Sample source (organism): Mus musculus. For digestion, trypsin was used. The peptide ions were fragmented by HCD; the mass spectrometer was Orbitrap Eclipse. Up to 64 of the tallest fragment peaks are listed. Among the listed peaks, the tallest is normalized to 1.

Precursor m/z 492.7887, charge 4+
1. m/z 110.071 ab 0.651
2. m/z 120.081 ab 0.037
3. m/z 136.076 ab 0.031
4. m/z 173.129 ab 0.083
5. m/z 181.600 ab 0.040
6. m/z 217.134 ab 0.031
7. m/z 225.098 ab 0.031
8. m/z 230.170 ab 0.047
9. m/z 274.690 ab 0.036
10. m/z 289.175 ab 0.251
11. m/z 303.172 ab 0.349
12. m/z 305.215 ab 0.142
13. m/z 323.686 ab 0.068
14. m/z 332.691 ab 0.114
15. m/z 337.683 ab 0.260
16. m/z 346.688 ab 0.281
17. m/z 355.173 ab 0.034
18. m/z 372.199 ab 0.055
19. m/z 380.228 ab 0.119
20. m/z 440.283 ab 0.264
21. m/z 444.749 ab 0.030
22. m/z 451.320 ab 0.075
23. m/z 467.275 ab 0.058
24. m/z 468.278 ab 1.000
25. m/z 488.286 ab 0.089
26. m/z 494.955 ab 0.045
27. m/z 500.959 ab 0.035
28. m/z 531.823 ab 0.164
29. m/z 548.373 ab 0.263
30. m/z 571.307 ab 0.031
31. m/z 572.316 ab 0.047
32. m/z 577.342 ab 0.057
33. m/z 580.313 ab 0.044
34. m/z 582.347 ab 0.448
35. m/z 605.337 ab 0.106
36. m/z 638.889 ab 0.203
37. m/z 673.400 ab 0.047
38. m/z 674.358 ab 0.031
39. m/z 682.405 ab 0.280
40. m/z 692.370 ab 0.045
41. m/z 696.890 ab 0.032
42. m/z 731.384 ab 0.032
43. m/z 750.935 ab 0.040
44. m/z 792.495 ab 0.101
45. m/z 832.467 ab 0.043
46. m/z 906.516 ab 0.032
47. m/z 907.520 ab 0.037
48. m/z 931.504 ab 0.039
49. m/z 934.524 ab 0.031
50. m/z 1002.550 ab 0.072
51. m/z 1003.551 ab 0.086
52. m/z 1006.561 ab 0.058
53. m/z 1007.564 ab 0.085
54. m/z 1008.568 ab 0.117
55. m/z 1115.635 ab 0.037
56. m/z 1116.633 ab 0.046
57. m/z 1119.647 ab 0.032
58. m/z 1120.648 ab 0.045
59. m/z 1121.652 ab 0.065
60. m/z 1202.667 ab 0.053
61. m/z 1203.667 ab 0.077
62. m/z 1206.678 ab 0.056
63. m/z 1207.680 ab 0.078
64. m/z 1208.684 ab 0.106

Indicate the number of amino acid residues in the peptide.
It contains 12 residues.

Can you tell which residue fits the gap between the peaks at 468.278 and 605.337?
The distance between the peaks is 137.059, which fits the residue mass of histidine (H), 137.059.

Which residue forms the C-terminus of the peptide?
Lysine [K].

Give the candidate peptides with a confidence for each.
{"(tmtpro)-YHSLTGGRPFPK(tmtpro)": "99%"}

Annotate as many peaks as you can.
{"110.071": "imm(H)", "120.081": "imm(F)", "136.076": "imm(Y)", "225.098": "HS internal", "274.690": "y2^2+", "303.172": "b2^2+", "305.215": "tag ion", "337.683": "b3-18^2+", "346.688": "b3^2+", "372.199": "TGGR internal", "440.283": "a1", "444.749": "b5-18^2+", "451.320": "y1", "468.278": "b1", "488.286": "parent-18^4+", "500.959": "y11^3+", "531.823": "y7^2+", "548.373": "y2", "577.342": "a2", "580.313": "b8-17^2+", "582.347": "y8^2+", "605.337": "b2", "638.889": "y9^2+", "673.400": "y10-18^2+", "674.358": "b3-18", "682.405": "y10^2+", "692.370": "b3", "750.935": "y11^2+", "792.495": "y4"}

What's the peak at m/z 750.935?
Assignment for m/z 750.935: y11^2+, i.e. the last 11 residues (HSLTGGRPFPK), charge 2+.

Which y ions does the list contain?
y1, y2, y4, y7, y8, y9, y10 and y11.

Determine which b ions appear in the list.
b1, b2 and b3.

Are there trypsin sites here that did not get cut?
None present.